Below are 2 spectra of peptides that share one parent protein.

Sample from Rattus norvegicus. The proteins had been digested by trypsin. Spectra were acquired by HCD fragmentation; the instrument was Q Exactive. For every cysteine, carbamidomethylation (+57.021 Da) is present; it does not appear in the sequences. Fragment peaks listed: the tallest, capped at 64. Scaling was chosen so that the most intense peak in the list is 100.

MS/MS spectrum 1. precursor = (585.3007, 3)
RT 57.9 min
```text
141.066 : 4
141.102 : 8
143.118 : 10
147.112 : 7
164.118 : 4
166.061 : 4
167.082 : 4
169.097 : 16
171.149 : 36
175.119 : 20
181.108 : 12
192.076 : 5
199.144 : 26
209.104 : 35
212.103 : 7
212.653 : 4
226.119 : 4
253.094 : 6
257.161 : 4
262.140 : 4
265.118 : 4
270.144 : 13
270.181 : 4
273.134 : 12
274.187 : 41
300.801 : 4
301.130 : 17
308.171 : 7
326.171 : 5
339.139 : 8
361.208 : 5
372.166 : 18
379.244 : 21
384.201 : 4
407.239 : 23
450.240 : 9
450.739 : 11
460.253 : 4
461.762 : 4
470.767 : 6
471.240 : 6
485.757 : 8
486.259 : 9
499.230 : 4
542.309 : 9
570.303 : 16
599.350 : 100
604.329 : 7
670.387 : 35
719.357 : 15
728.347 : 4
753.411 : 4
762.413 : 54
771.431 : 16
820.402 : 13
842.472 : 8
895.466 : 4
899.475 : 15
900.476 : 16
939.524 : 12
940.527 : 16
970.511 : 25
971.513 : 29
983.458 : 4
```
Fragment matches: 147.112 y_1, 262.140 y_2, 361.208 y_3, 181.108 y_3++, 604.329 y_5, 719.357 y_6, 820.402 y_7, 983.458 y_8, 728.347 y_12++, 670.387 b_6, 771.431 b_7, 141.102 b_3-H2O++, 753.411 b_7-H2O, 143.118 a_2
Sequences that fit:
1. GLKLEETYTN[Deamidated]KDVDK (98%)

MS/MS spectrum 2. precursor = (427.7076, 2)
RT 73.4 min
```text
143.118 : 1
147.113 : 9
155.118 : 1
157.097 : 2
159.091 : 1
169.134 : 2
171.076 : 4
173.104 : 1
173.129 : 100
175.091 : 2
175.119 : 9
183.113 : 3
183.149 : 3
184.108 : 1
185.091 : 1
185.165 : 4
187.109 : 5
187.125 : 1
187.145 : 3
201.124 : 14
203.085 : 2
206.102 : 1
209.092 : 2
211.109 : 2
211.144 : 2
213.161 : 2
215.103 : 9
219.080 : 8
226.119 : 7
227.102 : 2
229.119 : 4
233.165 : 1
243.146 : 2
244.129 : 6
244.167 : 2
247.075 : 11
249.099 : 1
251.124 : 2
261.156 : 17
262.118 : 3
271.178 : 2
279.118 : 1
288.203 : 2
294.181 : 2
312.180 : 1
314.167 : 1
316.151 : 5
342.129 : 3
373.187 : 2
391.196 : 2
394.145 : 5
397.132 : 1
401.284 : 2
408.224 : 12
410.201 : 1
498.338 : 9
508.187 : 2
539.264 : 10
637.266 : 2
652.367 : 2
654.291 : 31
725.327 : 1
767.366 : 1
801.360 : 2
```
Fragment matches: 147.113 y_1, 261.156 y_2, 408.224 y_3, 539.264 y_4, 654.291 y_5, 201.124 b_2, 316.151 b_3, 243.146 y_2-H2O, 244.129 y_2-NH3, 391.196 y_3-NH3, 637.266 y_5-NH3, 183.113 b_2-H2O, 173.129 a_2, 219.080 internal DM-CO, 229.119 internal LD, 247.075 internal DM, 262.118 internal FN, 279.118 internal MF, 394.145 internal DMF, 508.187 internal DMFN
Sequences that fit:
1. SLDMFNK (99%)

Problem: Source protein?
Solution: Hydroxymethylglutaryl-CoA synthase, mitochondrial (Hmgcs2, P22791).

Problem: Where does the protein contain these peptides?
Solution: GLKLEETYTNKDVDK (340-354), SLDMFNK (360-366).

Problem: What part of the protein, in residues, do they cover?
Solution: Out of 508 residues, 22; that is 4%.